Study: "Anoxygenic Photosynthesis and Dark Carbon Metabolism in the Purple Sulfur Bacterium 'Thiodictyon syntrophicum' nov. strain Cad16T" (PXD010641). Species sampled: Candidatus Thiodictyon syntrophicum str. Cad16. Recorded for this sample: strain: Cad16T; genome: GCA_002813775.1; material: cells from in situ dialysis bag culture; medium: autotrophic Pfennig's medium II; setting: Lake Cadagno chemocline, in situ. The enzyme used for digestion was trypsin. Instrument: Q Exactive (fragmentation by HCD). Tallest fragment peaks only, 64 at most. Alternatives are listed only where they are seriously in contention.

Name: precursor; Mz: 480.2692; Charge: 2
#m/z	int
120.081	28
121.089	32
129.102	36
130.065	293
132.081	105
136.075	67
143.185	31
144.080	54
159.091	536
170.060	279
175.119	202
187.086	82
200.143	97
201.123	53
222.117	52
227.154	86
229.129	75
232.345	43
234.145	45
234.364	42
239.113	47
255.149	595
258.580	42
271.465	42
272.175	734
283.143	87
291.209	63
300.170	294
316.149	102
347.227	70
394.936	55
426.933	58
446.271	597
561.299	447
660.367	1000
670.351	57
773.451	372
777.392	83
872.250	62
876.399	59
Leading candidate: WLVDTVAR, confident
Modified residues: none
Formula: C44H70N12O12
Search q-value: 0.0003
Observed mass: 958.524 Da
Order taken from the database: T5-A7
Fragment ions: 159.091 -> Imm-W, 175.119 -> y1, 201.123 -> internal TV, 229.129 -> y2-NH3, 272.175 -> a2, 300.170 -> b2, 316.149 -> internal VDT, 446.271 -> y4, 561.299 -> y5, 660.367 -> y6, 773.451 -> y7